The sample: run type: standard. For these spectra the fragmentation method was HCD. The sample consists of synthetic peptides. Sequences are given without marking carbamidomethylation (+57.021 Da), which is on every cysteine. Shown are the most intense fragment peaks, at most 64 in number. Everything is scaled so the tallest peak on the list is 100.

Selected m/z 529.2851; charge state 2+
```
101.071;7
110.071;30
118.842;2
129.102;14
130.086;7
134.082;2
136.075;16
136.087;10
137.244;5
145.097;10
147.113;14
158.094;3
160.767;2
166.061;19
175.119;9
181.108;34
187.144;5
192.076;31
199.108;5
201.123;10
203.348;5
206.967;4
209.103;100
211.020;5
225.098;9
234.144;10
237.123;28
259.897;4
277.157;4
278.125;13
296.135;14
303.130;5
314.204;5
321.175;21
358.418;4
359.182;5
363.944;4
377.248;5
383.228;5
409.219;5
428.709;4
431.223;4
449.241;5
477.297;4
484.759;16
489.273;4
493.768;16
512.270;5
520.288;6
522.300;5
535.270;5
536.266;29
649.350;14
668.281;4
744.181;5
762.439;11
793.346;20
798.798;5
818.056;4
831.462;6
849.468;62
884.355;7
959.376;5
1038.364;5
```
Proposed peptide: AHSLLSQSSK - high
Modified residues: none
Chemical formula: C44H76N14O16
Calculated mass: 1056.5564 Da
Mass error: -0.7 ppm
Share of listed intensity explained: 62%
Measured neutral mass: 1056.556 Da
Residues whose order the peaks leave open: none
Ion assignments:
```
101.071;7 (Q immonium)
110.071;30 (H immonium)
118.842;2 (?)
129.102;14 (y1-H2O)
130.086;7 (y1-NH3)
134.082;2 (?)
136.075;16 (?)
136.087;10 (?)
137.244;5 (?)
145.097;10 (?)
147.113;14 (y1)
158.094;3 (?)
160.767;2 (?)
166.061;19 (?)
175.119;9 (?)
181.108;34 (a2)
187.144;5 (?)
192.076;31 (?)
199.108;5 (?)
201.123;10 (int SL)
203.348;5 (?)
206.967;4 (?)
209.103;100 (b2)
211.020;5 (?)
225.098;9 (int HS)
234.144;10 (y2)
237.123;28 (?)
259.897;4 (?)
277.157;4 (?)
278.125;13 (b3-H2O)
296.135;14 (b3)
303.130;5 (int SQS)
314.204;5 (?)
321.175;21 (y3)
358.418;4 (?)
359.182;5 (?)
363.944;4 (?)
377.248;5 (?)
383.228;5 (?)
409.219;5 (b4)
428.709;4 (?)
431.223;4 (y4-H2O)
449.241;5 (y4)
477.297;4 (?)
484.759;16 (y9-H2O++)
489.273;4 (?)
493.768;16 (y9++)
512.270;5 (?)
520.288;6 (?)
522.300;5 (b5)
535.270;5 (?)
536.266;29 (y5)
649.350;14 (y6)
668.281;4 (?)
744.181;5 (?)
762.439;11 (y7)
793.346;20 (?)
798.798;5 (?)
818.056;4 (?)
831.462;6 (y8-H2O)
849.468;62 (y8)
884.355;7 (?)
959.376;5 (?)
1038.364;5 (?)
```